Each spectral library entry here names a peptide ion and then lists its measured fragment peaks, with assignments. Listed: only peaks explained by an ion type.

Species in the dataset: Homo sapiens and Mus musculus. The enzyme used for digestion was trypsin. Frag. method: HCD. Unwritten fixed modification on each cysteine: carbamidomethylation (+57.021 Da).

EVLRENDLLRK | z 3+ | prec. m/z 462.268
112.087 6 immonium R-NH3
129.102 25 y1-H2O
130.086 23 y1-NH3
147.113 37 y1
201.123 48 a2
211.108 9 b2-H2O
229.118 6 b2
265.194 33 y4 2+
270.192 7 int. LR
303.212 14 y2
324.192 8 b3-H2O
416.298 65 y3
456.265 40 p-H2O 3+
480.295 20 b4-H2O
513.295 7 y8-H2O 2+
513.789 18 y8-NH3 2+
515.220 6 int. REND
522.303 27 y8 2+
529.379 26 y4
569.840 9 y9-H2O 2+
570.332 19 y9-NH3 2+
578.843 100 y9 2+
609.338 12 b5-H2O
628.378 18 y10 2+
838.405 47 b7-H2O
856.412 12 b7
Probability correct: 99%

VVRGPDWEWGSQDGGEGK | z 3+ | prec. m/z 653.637
129.102 62 y1-H2O
130.086 21 y1-NH3
147.113 31 y1
159.092 100 immonium W
199.145 12 b2
204.134 23 y2
216.097 15 int. SQ
355.245 8 b3
447.222 24 y5
562.247 17 y6
563.268 11 b9 2+
624.347 48 b6
635.296 8 b11 2+
673.285 10 y7-NH3
777.337 26 y8
810.418 43 b7
816.349 11 y9-H2O
834.356 80 y9
911.471 19 a8
939.468 86 b8
1020.433 38 y10
Probability correct: 99%